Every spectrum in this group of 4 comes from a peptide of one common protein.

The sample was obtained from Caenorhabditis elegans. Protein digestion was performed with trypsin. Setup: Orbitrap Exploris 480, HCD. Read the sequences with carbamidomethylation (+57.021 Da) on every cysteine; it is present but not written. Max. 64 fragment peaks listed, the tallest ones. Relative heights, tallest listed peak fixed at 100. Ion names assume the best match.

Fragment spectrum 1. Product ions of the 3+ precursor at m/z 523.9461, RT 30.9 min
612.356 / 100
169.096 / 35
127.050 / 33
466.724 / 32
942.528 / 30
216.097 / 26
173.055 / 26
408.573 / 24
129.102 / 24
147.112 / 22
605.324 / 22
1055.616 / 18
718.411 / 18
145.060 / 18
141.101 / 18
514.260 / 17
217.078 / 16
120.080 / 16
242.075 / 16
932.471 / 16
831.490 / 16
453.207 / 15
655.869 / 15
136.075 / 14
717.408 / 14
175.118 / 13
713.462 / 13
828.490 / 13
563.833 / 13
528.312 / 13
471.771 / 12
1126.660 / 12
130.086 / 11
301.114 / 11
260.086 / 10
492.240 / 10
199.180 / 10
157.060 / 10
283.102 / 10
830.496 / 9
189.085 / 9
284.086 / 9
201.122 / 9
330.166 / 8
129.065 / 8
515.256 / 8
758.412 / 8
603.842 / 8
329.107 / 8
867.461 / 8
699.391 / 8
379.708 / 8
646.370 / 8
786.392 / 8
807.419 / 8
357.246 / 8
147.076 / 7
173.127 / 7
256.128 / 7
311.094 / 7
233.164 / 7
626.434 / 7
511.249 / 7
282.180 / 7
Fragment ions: 147.112 is y1 | 357.246 is y3 | 626.434 is y5 | 713.462 is y6 | 828.490 is y7 | 942.528 is y8 | 471.771 is y8^2+ | 1055.616 is y9 | 528.312 is y9^2+ | 1126.660 is y10 | 563.833 is y10^2+ | 612.356 is y11^2+ | 655.869 is y12^2+ | 699.391 is y13^2+ | 173.055 is b2 | 260.086 is b3 | 129.102 is y1-18 | 130.086 is y1-17 | 603.842 is y11-17^2+ | 242.075 is b3-18 | 329.107 is b4-18 | 145.060 is a2 | 256.128 is internal SPA | 282.180 is internal PAL | 511.249 is internal PALND
Call: GDSSPALNDSLRPLK
Match confidence: 99%

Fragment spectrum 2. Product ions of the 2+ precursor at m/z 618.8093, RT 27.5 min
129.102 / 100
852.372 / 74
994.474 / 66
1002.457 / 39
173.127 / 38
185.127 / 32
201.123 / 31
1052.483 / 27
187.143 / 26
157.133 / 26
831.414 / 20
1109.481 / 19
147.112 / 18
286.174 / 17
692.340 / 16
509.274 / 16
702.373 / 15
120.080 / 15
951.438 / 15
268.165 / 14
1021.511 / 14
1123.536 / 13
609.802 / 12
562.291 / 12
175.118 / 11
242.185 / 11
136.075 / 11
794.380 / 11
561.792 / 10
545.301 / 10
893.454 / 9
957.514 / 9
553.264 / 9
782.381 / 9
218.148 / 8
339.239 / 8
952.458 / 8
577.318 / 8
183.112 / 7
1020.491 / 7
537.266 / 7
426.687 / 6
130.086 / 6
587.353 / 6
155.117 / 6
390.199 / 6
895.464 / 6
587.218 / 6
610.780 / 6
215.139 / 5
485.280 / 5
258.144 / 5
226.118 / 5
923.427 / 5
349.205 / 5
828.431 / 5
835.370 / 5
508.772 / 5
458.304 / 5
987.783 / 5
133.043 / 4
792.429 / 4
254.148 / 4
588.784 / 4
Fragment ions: 147.112 is y1 | 349.205 is y3 | 577.318 is y5 | 692.340 is y6 | 852.372 is y7 | 426.687 is y7^2+ | 951.438 is y8 | 1052.483 is y9 | 1123.536 is y10 | 185.127 is b2 | 286.174 is b3 | 129.102 is y1-18 | 130.086 is y1-17 | 553.264 is y10-18^2+ | 268.165 is b3-18 | 157.133 is a2 | 609.802 is p-18^2+ | 133.043 is imm. C(cam)
Call: LATVCDDLTTK
Match confidence: 99%

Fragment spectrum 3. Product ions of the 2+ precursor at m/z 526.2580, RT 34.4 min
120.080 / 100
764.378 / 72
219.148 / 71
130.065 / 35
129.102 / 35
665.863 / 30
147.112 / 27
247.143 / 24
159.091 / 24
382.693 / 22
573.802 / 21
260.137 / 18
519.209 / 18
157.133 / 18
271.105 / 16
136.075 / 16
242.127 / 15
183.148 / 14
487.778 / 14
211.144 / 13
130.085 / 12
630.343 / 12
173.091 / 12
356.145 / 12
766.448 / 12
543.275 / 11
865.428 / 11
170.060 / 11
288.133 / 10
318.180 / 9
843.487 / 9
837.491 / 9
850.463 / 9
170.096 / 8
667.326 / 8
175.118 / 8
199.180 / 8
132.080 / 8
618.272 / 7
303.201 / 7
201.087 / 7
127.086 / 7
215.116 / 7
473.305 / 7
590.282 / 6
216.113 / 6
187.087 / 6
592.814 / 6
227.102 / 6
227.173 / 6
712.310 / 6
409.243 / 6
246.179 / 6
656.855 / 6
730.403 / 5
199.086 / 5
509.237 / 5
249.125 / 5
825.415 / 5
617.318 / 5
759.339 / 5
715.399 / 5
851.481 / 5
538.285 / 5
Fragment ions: 147.112 is y1 | 246.179 is y2 | 409.243 is y3 | 538.285 is y4 | 667.326 is y5 | 764.378 is y6 | 382.693 is y6^2+ | 865.428 is y7 | 288.133 is b2 | 129.102 is y1-18 | 130.085 is y1-17 | 260.137 is a2 | 356.145 is internal PEE | 519.209 is internal PEEY | 618.272 is internal PEEYV | 136.075 is imm. Y | 159.091 is imm. W
Call: WTPEEYVK
Match confidence: 99%

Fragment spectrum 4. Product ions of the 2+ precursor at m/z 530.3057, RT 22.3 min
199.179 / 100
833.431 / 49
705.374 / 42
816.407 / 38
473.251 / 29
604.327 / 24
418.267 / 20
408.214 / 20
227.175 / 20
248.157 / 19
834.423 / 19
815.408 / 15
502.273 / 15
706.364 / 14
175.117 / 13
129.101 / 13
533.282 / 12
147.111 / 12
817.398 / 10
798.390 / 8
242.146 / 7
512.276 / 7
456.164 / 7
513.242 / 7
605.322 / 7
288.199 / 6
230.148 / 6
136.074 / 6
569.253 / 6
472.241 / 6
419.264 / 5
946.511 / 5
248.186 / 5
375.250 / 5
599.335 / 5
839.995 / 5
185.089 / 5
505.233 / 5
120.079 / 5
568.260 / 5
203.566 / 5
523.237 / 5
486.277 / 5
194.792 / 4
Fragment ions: 147.111 is y1 | 248.157 is y2 | 418.267 is y4 | 533.282 is y5 | 604.327 is y6 | 705.374 is y7 | 833.431 is y8 | 946.511 is y9 | 227.175 is b2 | 129.101 is y1-18 | 230.148 is y2-18 | 815.408 is y8-18 | 816.407 is y8-17 | 408.214 is y8-18^2+ | 199.179 is a2 | 242.146 is internal IQ
Call: LIQTADGITK
Match confidence: 99%

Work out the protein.
Conserved oligomeric Golgi complex subunit 5 (cogc-5, P91151).

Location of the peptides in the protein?
LATVCDDLTTK (94-104), GDSSPALNDSLRPLK (308-322), LIQTADGITK (417-426), WTPEEYVK (601-608).

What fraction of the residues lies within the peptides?
They cover 44 of 656 residues (7%).